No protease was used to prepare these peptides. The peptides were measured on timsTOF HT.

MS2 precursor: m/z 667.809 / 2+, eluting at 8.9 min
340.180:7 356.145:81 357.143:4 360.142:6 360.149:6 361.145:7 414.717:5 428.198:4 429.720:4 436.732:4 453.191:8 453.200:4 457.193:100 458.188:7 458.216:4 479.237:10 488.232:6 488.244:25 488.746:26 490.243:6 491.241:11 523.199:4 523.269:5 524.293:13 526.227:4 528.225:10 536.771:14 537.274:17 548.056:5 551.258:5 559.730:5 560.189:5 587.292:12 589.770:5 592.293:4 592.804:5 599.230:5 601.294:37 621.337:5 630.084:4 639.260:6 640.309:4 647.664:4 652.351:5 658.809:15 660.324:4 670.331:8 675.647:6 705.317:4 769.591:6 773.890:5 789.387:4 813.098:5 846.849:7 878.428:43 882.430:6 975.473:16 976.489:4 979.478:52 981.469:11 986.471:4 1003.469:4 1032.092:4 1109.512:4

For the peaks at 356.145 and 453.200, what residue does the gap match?
A residue mass of 97.053, that of proline (P), matches the observed gap of 97.055.

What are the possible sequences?
1. PEEPPKEAPPED 0.99

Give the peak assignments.
- 457.193: y4
- 356.145: b3
- 979.478: y9
- 878.428: b8
- 601.294: b11^2
- 488.746: b9^2 isotope
- 488.244: b9^2
- 537.274: b10^2 isotope
- 975.473: b9
- 658.809: p-18^2
- 536.771: b10^2
- 528.225: y5
- 479.237: b9-18^2
- 360.142: y3
- 490.243: y9^2
- 639.260: y6-18
- 882.430: y8
- 592.293: b11-18^2
- 789.387: b7-18
- 453.200: b4

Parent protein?
Myosin-binding protein C, fast-type (Mybpc2, Q5XKE0), residues 27 to 38.

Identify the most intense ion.
You are looking at y4 at m/z 457.193, which corresponds to the last 4 residues (PPED), charge 1+.

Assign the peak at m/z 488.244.
m/z 488.244 is b9^2: the first 9 residues (PEEPPKEAP), charge 2+.